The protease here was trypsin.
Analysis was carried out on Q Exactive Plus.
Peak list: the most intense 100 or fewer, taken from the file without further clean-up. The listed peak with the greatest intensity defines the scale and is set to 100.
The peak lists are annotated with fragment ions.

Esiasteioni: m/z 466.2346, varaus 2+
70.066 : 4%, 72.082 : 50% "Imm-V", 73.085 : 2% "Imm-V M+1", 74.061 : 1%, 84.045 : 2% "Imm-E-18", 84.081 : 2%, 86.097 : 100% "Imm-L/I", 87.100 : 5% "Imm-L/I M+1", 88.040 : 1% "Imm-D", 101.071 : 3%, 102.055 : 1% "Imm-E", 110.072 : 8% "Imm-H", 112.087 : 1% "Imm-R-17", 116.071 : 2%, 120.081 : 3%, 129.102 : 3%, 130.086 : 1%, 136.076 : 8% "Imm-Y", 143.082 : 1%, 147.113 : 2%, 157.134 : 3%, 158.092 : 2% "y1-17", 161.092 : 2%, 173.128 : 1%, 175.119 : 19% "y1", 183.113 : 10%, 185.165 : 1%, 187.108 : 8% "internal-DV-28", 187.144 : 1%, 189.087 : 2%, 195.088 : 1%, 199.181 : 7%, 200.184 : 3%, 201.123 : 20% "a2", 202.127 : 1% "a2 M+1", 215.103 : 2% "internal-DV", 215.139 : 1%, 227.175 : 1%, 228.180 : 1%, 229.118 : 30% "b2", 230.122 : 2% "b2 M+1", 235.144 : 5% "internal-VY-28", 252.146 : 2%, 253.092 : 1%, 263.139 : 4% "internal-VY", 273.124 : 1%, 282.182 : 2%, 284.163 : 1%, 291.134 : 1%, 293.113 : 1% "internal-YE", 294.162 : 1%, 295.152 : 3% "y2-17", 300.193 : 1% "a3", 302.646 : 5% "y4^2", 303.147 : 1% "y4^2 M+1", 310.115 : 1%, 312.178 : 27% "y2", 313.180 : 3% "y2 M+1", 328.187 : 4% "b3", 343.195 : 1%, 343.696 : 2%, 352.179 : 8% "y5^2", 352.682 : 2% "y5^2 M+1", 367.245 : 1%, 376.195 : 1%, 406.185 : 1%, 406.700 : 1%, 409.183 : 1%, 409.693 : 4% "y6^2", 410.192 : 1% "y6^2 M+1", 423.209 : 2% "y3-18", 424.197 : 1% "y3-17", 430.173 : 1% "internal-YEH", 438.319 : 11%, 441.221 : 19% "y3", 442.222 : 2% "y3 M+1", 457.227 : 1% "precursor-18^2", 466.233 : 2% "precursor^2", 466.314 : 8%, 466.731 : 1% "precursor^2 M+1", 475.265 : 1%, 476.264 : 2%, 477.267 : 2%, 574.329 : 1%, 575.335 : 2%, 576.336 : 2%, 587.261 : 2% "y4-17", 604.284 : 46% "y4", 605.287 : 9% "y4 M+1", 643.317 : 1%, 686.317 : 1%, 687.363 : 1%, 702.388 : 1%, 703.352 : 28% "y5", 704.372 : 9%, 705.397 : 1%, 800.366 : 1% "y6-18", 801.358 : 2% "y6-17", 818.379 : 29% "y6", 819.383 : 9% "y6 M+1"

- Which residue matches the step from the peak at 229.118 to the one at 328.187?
  Difference 99.069, in line with valine (V) (residue mass 99.068).

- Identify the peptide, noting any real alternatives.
  * LDVYEHR - 99%